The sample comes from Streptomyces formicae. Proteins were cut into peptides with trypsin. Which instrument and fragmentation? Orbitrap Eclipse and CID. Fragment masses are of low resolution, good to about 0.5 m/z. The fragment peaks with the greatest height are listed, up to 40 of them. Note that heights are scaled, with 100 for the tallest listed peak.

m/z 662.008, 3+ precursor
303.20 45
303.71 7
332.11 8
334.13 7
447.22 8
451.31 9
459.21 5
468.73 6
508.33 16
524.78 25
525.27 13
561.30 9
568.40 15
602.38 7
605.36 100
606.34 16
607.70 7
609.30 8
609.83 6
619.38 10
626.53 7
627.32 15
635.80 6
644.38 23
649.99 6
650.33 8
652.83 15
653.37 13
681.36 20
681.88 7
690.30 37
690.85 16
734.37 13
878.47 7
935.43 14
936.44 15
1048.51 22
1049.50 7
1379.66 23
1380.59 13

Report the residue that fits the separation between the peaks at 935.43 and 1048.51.
Delta = 113.08; match: leucine or isoleucine (L/I) (residue mass 113.08).

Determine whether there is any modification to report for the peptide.
Yes: a TMTpro tag on the N-terminus and a TMTpro tag on K15.

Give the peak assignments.
y1 +K[TMTpro] at 451.31; y2 +G at 508.33; y3 +P at 605.36; y3²⁺ at 303.20; y6 +SDE at 936.44; b4 at 619.38; b7 +DGS at 878.47; b8 +G at 935.43; b9 +I at 1048.51; b9²⁺ at 524.78; b10²⁺ +S at 568.40; b12 +DE at 1379.66; b12²⁺ at 690.30; b8-H2O²⁺ at 459.21; b12-H2O²⁺ at 681.36; b5 or y4 at 734.37; y3 13C at 606.34; b12 13C at 1380.59

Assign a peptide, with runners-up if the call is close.
[TMTpro]-ADGADGSGISDEPGK[TMTpro]
Match confidence: 99%
Alternatives: none

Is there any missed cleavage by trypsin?
Missed cleavages: none.

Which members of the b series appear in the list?
b4, b7, b8, b9, b10 and b12.